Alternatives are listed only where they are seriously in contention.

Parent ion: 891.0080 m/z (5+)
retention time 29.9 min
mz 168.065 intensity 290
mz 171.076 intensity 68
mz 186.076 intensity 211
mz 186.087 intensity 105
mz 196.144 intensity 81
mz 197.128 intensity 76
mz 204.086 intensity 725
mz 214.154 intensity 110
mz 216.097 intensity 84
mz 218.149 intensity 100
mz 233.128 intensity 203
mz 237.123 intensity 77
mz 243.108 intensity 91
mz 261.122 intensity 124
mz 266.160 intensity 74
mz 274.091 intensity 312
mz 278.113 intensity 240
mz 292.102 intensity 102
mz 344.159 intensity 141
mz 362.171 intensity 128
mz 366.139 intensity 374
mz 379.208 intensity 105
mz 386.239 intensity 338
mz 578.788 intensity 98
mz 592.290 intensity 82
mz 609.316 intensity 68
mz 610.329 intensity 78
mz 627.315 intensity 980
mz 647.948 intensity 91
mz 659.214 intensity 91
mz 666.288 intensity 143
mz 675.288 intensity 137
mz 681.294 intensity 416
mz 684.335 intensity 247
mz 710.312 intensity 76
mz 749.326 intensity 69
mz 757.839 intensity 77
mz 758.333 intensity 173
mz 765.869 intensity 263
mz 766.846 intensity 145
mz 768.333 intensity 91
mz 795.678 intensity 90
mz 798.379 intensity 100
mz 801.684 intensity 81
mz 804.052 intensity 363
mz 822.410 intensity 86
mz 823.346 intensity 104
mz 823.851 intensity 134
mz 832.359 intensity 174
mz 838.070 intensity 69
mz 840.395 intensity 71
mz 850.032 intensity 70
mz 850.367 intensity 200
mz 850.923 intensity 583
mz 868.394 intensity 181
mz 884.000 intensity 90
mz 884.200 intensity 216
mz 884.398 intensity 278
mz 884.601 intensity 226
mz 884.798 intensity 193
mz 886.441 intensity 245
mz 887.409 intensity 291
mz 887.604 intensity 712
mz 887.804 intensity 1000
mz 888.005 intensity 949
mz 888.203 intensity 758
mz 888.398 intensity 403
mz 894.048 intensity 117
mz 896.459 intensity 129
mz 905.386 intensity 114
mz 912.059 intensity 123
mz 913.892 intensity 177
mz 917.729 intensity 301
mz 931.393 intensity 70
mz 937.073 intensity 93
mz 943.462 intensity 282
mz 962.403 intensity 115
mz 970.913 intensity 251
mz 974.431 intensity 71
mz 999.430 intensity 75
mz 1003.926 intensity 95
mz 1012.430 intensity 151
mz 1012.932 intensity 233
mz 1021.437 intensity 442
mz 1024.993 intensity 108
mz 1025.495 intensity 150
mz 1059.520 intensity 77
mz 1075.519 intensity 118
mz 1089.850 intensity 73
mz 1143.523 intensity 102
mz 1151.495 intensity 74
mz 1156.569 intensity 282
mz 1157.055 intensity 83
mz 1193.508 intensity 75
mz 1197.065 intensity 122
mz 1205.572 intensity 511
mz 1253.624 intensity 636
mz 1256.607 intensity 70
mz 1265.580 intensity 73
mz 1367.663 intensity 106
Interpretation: QIHMVHKPDDDTDMYNTPYTYNAGLYNPPYSAQSHPAAK
Confidence: 99%
Modified residues: none
Elemental formula: C197H284N52O63S2
Error: -0.5 ppm
Matched intensity: 71%
Backbone bonds with an ion: 23 of 38
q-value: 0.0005
Measured neutral mass: 4450.004 Da
Order not shown by the fragments: Q1-H3, M4-V5, H6-D13, S31-Q33, S34-H35, P36-A37, A38-K39
Fragment annotation: 186.087 [internal NA]; 214.154 [a_2]; 216.097 [internal NT]; 218.149 [y_2]; 233.128 [internal PY-CO]; 243.108 [internal NAG]; 261.122 [internal PY]; 266.160 [internal HK]; 278.113 [internal YN]; 344.159 [internal TPY-H2O]; 362.171 [internal TPY]; 379.208 [b_3]; 386.239 [y_4]; 578.788 [y_11++]; 592.290 [b_5-NH3]; 609.316 [b_5]; 610.329 [y_6]; 627.315 [y_12++]; 659.214 [internal PDDDTD]; 681.294 [b_17+++]; 684.335 [y_13++]; 710.312 [internal PYTYNA]; 757.839 [b_13-H2O++]; 758.333 [b_13-NH3++]; 765.869 [y_14++]; 766.846 [b_13++]; 801.684 [b_20+++]; 804.052 [y_22+++]; 822.410 [y_15++]; 823.851 [b_14-NH3++]; 832.359 [b_14++]; 850.923 [y_16++]; 886.441 [y_17++]; 887.409 [parent-H2O^5]; 887.604 [parent-NH3^5]; 887.804 [parent-NH3^5 M+1]; 888.005 [parent-NH3^5 M+2]; 888.203 [parent-NH3^5 M+3]; 894.048 [b_22+++]; 896.459 [y_9]; 905.386 [b_15-NH3++]; 913.892 [b_15++]; 917.729 [b_23+++]; 943.462 [y_18++]; 962.403 [b_16-NH3++]; 970.913 [b_16++]; 974.431 [b_25+++]; 1012.430 [b_17-H2O++]; 1012.932 [b_17-NH3++]; 1021.437 [b_17++]; 1024.993 [y_19++]; 1025.495 [y_19++ M+1]; 1059.520 [y_10]; 1075.519 [y_20++]; 1151.495 [b_19++]; 1156.569 [y_11]; 1157.055 [y_21++]; 1193.508 [b_20-NH3++]; 1197.065 [y_22-NH3++]; 1205.572 [y_22++]; 1253.624 [y_12]; 1367.663 [y_13]

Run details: Digested with trypsin. Which fragmentation method? HCD.